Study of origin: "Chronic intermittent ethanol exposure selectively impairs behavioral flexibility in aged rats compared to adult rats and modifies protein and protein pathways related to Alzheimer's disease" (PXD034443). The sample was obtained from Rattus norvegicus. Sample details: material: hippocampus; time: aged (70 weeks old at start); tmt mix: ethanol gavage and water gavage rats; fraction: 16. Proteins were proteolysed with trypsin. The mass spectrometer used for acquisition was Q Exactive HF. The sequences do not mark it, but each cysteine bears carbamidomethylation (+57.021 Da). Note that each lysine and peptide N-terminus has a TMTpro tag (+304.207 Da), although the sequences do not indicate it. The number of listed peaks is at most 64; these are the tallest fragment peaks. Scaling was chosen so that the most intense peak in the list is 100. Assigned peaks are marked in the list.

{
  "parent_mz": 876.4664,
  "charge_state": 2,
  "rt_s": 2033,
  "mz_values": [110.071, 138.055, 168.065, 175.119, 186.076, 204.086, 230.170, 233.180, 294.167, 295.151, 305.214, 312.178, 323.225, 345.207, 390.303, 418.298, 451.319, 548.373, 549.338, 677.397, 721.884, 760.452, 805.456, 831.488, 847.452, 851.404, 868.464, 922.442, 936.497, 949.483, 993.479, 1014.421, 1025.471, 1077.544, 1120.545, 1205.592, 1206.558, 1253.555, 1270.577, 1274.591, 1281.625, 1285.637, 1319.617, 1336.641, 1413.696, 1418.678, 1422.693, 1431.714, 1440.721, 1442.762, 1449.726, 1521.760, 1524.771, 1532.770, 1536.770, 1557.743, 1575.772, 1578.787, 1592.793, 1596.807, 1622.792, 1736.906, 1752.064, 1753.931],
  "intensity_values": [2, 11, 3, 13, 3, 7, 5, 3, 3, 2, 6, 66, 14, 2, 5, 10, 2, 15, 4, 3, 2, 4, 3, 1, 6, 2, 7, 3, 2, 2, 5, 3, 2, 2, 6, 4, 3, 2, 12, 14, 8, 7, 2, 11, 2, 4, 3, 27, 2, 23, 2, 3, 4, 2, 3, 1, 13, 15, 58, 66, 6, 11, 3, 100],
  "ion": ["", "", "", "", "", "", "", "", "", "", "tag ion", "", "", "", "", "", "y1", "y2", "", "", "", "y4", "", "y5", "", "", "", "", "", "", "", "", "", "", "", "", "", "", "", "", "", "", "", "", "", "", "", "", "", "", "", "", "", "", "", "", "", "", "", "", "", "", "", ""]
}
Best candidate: GQCAEAAPDPK [0.90]
Precursor mass error: +0.8 ppm
Matched intensity: 4%
Backbone bonds with an ion: 4 of 10
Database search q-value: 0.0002
Taxon: Rattus norvegicus
Neutral mass: 1750.918 Da
Order not shown by the fragments: G1-A6, P8-D9